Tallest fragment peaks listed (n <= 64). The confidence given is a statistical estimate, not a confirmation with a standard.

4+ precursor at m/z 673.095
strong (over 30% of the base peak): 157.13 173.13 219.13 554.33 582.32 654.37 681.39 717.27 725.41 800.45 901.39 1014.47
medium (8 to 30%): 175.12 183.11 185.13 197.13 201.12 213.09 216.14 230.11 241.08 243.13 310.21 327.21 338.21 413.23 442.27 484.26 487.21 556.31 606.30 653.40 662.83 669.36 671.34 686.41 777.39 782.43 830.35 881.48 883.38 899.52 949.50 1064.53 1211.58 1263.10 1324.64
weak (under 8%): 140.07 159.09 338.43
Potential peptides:
#1 (-17.03)-QLIEESKPDLTQIFDSHAGIAHTR, 90%
Modifications: cyclisation to pyroglutamate on the N-terminus; Monoisotopic mass: 2688.3507 Da; Explained intensity: 22%; Protein match: glutamine--fructose-6-phosphate transaminase (isomerizing) (BJF96_g2145, A0A2J8DGY3); Residues: 64-87
Fragment matches: 175.12 = y1, 484.26 = y4, 654.37 = y6, 725.41 = y7, 949.50 = y9, 1064.53 = y10, 1211.58 = y11, 606.30 = y11++, 662.83 = y12++, 777.39 = y14++, 338.21 = b3, 197.13 = a2, 310.21 = a3

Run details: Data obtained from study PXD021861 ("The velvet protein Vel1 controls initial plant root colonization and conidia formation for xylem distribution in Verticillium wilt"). The sample derives from Verticillium dahliae JR2. Sample details: strain: JR2; material: mycelium; medium: potato dextrose medium; time: 72 h growth; extract: GFP-Trap affinity pull-down. Enzyme: trypsin. Which instrument? Q Exactive HF. Charge deconvolution was applied to those fragments whose charge was readable.